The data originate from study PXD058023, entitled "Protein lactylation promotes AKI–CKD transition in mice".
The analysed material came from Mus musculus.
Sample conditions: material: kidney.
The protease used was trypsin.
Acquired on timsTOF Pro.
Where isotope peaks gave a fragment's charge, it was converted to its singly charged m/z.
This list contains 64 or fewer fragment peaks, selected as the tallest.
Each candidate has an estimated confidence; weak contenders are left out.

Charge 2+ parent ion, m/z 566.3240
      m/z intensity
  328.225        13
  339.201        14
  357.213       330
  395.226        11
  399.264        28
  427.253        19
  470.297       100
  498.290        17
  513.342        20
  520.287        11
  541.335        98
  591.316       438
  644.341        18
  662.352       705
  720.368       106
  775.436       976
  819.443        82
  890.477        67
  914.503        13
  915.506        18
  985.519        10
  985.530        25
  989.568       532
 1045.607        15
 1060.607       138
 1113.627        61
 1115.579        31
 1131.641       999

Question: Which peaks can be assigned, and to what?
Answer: 591.32 y5+; 662.35 y6+; 775.44 y7+; 989.57 y8+; 1060.61 y9+; 357.21 b3+; 470.30 b4+; 541.34 b5+; 914.50 b8+; 985.53 b9+; 644.34 y6-H2O+; 339.20 b3-H2O+; 513.34 a5+; 1131.64 prec+; 328.23 int. K[+86.0368]L; 399.26 int. AK[+86.0368]L

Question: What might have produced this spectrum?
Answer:
* AAK[+86.0368]LAPEFAK (90%)

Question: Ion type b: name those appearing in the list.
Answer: b3, b4, b5, b8 and b9.

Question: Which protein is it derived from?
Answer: Peroxiredoxin-6 (Prdx6, O08709), residues 54 to 63 (not unique: other genes encoding it, 1).